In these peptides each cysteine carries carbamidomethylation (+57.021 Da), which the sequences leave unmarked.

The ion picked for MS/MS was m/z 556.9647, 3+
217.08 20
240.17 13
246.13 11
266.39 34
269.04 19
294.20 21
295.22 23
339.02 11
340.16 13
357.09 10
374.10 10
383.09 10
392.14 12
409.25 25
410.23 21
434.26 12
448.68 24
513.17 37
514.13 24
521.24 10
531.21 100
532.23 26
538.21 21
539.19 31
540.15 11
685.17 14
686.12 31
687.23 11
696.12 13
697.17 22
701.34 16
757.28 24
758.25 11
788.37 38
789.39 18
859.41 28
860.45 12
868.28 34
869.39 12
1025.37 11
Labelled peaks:
- y(3) +MKR, 434.26
- y(4) +P, 531.21
- y(4)++, 266.39
- y(6) +GI, 701.34
- y(7) +S, 788.37
- y(8) +A, 859.41
- b(2) +(pyro)-QK, 240.17
- b(6), 697.17
- b(10), 1025.37
- b(10)++, 513.17
- y(4) M+1, 532.23
- y(7) M+1, 789.39
- y(8) M+1, 860.45
Putative IDs: {"(pyro)-QKAEEQIASGIPMKR": 0.99}
Modifications: cyclisation to pyroglutamate on the N-terminus; Molecular formula: C71H121N21O23S; Bonds covered: 8 of 14; From protein: NADPH-dependent reductase BacG (bacG, P39644); Residues: 208-222; Precursor neutral mass: 1667.872 Da; Residues whose order the peaks leave open: Q1-K2, A3-Q6, M13-R15

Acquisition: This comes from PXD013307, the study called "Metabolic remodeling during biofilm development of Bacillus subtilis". Organism(s): Bacillus subtilis subsp. subtilis NCIB 3610 = ATCC 6051 = DSM 10. Experimental condition: strain: NCIB 3610; material: pellicle biofilm cells; time: 32 h. Peptides were produced with trypsin as the protease. Tandem mass spectra were obtained by HCD. The fragment scans are low resolution (about ±0.5 m/z).